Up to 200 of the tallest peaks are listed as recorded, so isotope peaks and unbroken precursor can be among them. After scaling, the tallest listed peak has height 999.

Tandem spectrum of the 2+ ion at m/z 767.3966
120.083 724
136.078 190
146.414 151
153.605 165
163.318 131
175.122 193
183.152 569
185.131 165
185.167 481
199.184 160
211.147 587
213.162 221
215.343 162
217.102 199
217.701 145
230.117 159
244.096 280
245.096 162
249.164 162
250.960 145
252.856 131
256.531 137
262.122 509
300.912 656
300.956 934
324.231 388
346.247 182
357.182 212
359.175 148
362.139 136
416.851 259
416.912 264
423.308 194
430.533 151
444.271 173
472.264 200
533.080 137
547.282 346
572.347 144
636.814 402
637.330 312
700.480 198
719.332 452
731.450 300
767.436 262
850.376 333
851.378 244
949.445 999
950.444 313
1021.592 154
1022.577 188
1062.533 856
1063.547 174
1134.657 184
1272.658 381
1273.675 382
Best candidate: FNPLIVMGDWWR
Est. probability: 99%
PTMs: none
Elemental formula: C74H104N18O16S
Calculated mass: 1532.7598 Da
Intensity explained: 37%
Backbone bonds with an ion: 8 of 11
Protein: Rhomboid family intramembrane serine protease (RAK27_06265, A0AAW9JXM3)
Neutral mass: 1532.779 Da
Order not shown by the fragments: F1-N2, G8-D9
Annotated peaks: 120.083 [immonium F], 175.122 [y_1], 262.122 [b_2], 324.231 [internal-PLI], 359.175 [b_3], 472.264 [b_4], 547.282 [y_3], 719.332 [y_5], 850.376 [y_6], 851.378 [y_6 isotope], 949.445 [y_7], 950.444 [y_7 isotope], 1062.533 [y_8], 1272.658 [y_10]

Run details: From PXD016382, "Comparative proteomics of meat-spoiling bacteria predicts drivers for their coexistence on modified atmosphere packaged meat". Sample conditions: material: bacterial cells; medium: meat simulation medium; time: exponential growth phase. Digestion protease: trypsin. Instrument used: Q Exactive HF-X. Fragmentation used: HCD.